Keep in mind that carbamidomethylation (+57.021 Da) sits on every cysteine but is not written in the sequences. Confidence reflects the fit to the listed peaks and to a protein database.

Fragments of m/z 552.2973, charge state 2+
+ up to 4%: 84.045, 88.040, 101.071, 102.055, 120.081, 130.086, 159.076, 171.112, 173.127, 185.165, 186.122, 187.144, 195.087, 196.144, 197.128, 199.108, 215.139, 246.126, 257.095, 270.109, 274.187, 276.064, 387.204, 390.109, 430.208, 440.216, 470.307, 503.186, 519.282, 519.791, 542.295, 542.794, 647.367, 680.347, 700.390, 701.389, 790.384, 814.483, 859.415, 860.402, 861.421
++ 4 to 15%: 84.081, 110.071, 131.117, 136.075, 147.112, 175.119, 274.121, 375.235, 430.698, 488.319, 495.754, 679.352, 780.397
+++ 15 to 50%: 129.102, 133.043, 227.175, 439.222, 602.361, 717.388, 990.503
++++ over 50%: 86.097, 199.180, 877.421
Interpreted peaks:
y1 +R: 175.119
y2 +V: 274.187
y3 +T: 375.235
y4 +I: 488.319
y5 +N: 602.361
y6 +D: 717.388
y7 +C: 877.421
y8 +L: 990.503
y8^2: 495.754
b2 +IL: 227.175
b3 +C: 387.204
y4-H2O: 470.307
y7-H2O: 859.415
y7-H2O^2: 430.208
y7-NH3^2: 430.698
a2: 199.180
internal-IT-CO: 187.144
internal-IT-H2O: 197.128
internal-IT: 215.139
internal-LC-CO: 246.126
internal-LC: 274.121
internal-CD: 276.064
internal-CDN: 390.109
imm. L/I: 86.097
imm. D: 88.040
imm. C(cam): 133.043
Possible sequences:
  ILCDNITVR | 0.99
Modified residues: only the fixed ones
Calculated monoisotopic mass: 1102.5805 Da
Explained intensity: 78%
Cleavages seen: 8 of 8
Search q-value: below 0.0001
Order taken from the database: none

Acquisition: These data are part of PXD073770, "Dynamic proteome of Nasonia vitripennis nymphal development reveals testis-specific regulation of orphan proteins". Organism of origin: Nasonia vitripennis. Digestion was done with trypsin. The instrument used was Q Exactive HF.